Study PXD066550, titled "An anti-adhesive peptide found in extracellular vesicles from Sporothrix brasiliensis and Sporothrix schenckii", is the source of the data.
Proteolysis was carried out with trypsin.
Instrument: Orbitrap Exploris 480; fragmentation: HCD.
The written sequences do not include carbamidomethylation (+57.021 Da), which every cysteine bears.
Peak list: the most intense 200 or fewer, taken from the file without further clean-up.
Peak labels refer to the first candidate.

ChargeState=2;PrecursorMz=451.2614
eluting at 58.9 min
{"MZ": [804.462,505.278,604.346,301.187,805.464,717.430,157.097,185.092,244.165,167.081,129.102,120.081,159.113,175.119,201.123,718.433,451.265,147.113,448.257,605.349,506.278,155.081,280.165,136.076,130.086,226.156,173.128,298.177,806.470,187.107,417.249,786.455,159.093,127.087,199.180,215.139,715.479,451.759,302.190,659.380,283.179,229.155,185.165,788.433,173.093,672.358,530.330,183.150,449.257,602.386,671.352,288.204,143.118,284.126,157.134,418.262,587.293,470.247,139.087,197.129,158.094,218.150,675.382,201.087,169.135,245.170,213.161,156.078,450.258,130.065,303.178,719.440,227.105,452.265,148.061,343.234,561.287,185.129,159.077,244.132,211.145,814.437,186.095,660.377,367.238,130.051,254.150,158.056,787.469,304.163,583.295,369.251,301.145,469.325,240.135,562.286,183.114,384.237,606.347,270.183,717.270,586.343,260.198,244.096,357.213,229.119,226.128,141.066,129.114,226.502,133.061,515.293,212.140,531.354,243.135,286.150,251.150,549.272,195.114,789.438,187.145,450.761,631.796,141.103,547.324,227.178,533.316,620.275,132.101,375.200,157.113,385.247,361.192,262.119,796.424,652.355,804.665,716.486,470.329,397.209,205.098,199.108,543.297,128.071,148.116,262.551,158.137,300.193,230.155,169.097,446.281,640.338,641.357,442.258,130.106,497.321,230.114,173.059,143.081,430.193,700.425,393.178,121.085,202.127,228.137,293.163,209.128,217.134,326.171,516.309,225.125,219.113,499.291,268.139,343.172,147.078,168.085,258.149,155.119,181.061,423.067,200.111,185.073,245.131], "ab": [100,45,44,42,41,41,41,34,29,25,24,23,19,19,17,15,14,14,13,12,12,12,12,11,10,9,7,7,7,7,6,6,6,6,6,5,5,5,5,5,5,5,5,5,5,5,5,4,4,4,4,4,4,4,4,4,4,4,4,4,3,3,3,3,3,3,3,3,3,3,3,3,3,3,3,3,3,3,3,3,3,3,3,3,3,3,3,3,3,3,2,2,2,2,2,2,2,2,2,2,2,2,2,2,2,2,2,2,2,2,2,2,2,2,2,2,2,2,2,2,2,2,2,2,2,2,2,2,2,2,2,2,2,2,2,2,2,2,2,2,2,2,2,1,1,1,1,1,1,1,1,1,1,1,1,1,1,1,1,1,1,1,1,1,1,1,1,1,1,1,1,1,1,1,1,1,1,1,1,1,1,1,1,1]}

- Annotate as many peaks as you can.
  y1 147.113; y2 244.165; y3 301.187; y4 448.257; y5 505.278; y6 604.346; y7 717.430; y8 804.462; b2 185.092; b3 298.177; y1-H2O 129.102; y1-NH3 130.086; y2-H2O 226.156; y3-H2O 283.179; y8-H2O 786.455; b2-H2O 167.081; b3-H2O 280.165; a2 157.097; a3 270.183; parent-H2O++ 442.258; internal-GP-CO 127.087; internal-GP 155.081; internal-SL-CO 173.128; internal-SL-H2O 183.114; internal-LV-CO 185.165; internal-SL 201.123; internal-GF 205.098; internal-LV 213.161; internal-GFG 262.119; internal-SLV 300.193; internal-VGF 304.163; internal-SLVG 357.213; internal-LVGF 417.249; F immonium 120.081; F immonium 13C 121.085; y1 13C 148.116; b2-H2O 13C 168.085; b2 13C 186.095; internal-SL 13C 202.127; y2 13C 245.170; y3 13C 302.190; y4 13C 449.257; y5 13C 506.278; y6 13C 605.349; y6 13C2 606.347; y7 13C 718.433; y7 13C2 719.440; y8 13C 805.464; y8 13C2 806.470

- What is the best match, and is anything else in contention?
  {"PSLVGFGPK": 0.99}